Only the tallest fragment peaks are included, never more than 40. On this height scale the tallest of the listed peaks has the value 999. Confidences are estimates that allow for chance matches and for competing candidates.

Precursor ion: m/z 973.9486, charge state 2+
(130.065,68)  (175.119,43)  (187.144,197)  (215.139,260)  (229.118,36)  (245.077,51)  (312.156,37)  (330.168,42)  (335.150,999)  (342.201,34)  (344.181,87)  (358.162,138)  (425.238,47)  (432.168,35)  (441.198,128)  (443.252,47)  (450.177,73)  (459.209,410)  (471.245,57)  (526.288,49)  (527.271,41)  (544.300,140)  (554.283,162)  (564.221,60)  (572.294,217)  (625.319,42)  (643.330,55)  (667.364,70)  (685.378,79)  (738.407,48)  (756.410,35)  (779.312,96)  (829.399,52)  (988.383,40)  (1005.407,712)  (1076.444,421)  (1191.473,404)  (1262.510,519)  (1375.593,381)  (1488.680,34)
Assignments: 175.119 (y1+ +R), 335.150 (y2+ +C(cam)), 450.177 (y3+ +N(deam)), 564.221 (y4+ +N), 779.312 (y6+ +SQ), 1005.407 (y8+ +PE), 1076.444 (y9+ +A), 1191.473 (y10+ +D), 1262.510 (y11+ +A), 1375.593 (y12+ +L), 1488.680 (y13+ +I), 215.139 (b2+ +TL), 344.181 (b3+ +E), 459.209 (b4+ +D), 572.294 (b5+ +I), 685.378 (b6+ +L), 756.410 (b7+ +A), 432.168 (y3-H2O+), 988.383 (y8-NH3+), 441.198 (b4-H2O+), 554.283 (b5-H2O+), 667.364 (b6-H2O+), 738.407 (b7-H2O+), 187.144 (a2+), 544.300 (a5+), 229.118 (int. DI), 245.077 (int. ED), 342.201 (int. DIL), 358.162 (int. LED), 471.245 (int. LEDI)
Sequence: TLEDILADAPESQNN(deam)C(cam)R (0.98)
Modified residues: deamidation on N15 and carbamidomethylation on C16; Molecular formula: C78H127N23O33S; Calculated monoisotopic mass: 1945.8687 Da; Precursor error: +7.1 ppm; Explained intensity: 93%; Backbone bonds with an ion: 13 of 16; Source protein: Stimulator of interferon genes protein (STING1, Q86WV6); Taxon: Homo sapiens; Precursor neutral mass: 1945.883 Da; Order taken from the database: T1-L2, P10-E11, S12-Q13

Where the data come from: Biological source: Homo sapiens. Digestion protease: trypsin. The instrument was Q Exactive, and the fragmentation method was HCD.